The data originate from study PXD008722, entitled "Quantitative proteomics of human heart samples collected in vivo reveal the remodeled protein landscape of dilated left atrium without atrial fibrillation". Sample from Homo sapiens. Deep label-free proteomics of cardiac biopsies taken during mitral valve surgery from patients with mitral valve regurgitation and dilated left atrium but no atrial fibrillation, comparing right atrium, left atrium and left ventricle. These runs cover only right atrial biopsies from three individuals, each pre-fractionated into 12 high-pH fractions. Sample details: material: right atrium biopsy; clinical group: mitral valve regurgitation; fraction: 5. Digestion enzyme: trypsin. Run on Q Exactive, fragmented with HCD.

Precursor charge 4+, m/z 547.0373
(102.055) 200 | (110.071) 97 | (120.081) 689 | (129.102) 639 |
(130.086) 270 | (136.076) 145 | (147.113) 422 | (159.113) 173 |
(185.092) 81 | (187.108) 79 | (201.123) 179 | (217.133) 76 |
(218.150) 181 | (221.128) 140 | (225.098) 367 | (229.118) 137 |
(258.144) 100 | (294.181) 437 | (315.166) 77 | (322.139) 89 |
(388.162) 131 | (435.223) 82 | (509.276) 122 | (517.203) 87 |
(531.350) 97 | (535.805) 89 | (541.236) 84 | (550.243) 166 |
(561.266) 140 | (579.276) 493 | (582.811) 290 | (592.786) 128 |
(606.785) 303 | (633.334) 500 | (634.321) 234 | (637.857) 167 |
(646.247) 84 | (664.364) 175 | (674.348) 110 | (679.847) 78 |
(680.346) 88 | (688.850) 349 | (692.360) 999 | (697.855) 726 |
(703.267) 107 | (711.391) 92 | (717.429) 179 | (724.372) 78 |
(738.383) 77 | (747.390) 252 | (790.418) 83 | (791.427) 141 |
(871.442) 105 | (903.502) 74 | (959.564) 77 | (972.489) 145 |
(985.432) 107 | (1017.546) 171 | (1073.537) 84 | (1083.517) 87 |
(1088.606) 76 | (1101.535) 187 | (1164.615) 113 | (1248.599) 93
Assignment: KETYGLVETFNLRPNEFK, confident, 99%
Modified residues: none | Precursor error: -0.7 ppm | Explained intensity: 68% | Bonds covered: 12 of 17 | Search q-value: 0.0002 | From protein: ATP synthase mitochondrial F1 complex assembly factor 1 (ATPAF1, Q5TC12) | Location: 285-302 | Species: Homo sapiens | Residues whose order the peaks leave open: K1-E2, T3-G5, P14-E16
Fragment assignments:
(102.055) 200 = imm E | (110.071) 97 = ? | (120.081) 689 = imm F | (129.102) 639 = y1-H2O+ |
(130.086) 270 = y1-NH3+ | (136.076) 145 = imm Y | (147.113) 422 = y1+ | (159.113) 173 = ? |
(185.092) 81 = ? | (187.108) 79 = ? | (201.123) 179 = int. VE-CO | (217.133) 76 = ? |
(218.150) 181 = ? | (221.128) 140 = ? | (225.098) 367 = ? | (229.118) 137 = int. VE |
(258.144) 100 = b2+ | (294.181) 437 = y2+ | (315.166) 77 = ? | (322.139) 89 = int. TYG |
(388.162) 131 = ? | (435.223) 82 = int. TYGL | (509.276) 122 = y8++ | (517.203) 87 = ? |
(531.350) 97 = ? | (535.805) 89 = ? | (541.236) 84 = ? | (550.243) 166 = ? |
(561.266) 140 = b5-H2O+ | (579.276) 493 = b5+ | (582.811) 290 = y9++ | (592.786) 128 = ? |
(606.785) 303 = ? | (633.334) 500 = y10++ | (634.321) 234 = y5+ | (637.857) 167 = ? |
(646.247) 84 = ? | (664.364) 175 = a6+ | (674.348) 110 = b6-H2O+ | (679.847) 78 = ? |
(680.346) 88 = b17+++ | (688.850) 349 = y11-H2O++ | (692.360) 999 = b6+ | (697.855) 726 = y11++ |
(703.267) 107 = ? | (711.391) 92 = ? | (717.429) 179 = ? | (724.372) 78 = ? |
(738.383) 77 = y12-H2O++ | (747.390) 252 = y12++ | (790.418) 83 = y6+ | (791.427) 141 = b7+ |
(871.442) 105 = ? | (903.502) 74 = y7+ | (959.564) 77 = ? | (972.489) 145 = ? |
(985.432) 107 = ? | (1017.546) 171 = y8+ | (1073.537) 84 = ? | (1083.517) 87 = ? |
(1088.606) 76 = ? | (1101.535) 187 = ? | (1164.615) 113 = y9+ | (1248.599) 93 = ?